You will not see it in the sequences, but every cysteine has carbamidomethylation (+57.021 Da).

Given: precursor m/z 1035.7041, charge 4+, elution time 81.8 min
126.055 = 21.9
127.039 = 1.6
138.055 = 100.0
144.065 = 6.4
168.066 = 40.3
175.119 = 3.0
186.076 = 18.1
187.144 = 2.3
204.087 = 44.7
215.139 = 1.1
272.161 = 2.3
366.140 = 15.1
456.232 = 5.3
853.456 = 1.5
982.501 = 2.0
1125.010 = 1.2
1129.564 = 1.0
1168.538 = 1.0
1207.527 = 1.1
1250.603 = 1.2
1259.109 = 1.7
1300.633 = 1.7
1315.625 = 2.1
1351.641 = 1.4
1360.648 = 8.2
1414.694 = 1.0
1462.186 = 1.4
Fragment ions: {"oxonium HexNAc fragment": 138.055, "oxonium HexNAc fragment": 144.065, "oxonium HexNAc-2H2O": 168.066, "y1": 175.119, "oxonium HexNAc-H2O": 186.076, "a2": 187.144, "oxonium HexNAc": 204.087, "b2": 215.139, "b3": 272.161, "oxonium HexHexNAc": 366.140, "y4": 456.232, "b8": 853.456, "b9": 982.501, "b10": 1129.564, "Y0 2+": 1259.109, "b12": 1315.625, "Y1 2+": 1360.648, "b13": 1414.694, "Y2 2+": 1462.186}
Hits: {"TLGISPFHEFADVVFTAN(+1622.58)DSGHR": 0.90}
Mods: an N-glycan of composition HexNAc4Hex5 on N18
Elemental formula: C175H267N35O80
Theoretical neutral mass: 4138.7900 Da
Mass error: -0.7 ppm
Explained intensity: 89%
From protein: Transthyretin (Ttr, P07309)
Protein positions: 101-123
Protein's organism: Mus musculus

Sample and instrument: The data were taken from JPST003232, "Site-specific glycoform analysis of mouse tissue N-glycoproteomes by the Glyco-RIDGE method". The biological source of the sample is Mus musculus. Experimental condition: material: pancreas. Digested with trypsin. The experiment used LTQ Orbitrap Velos as its mass spectrometer.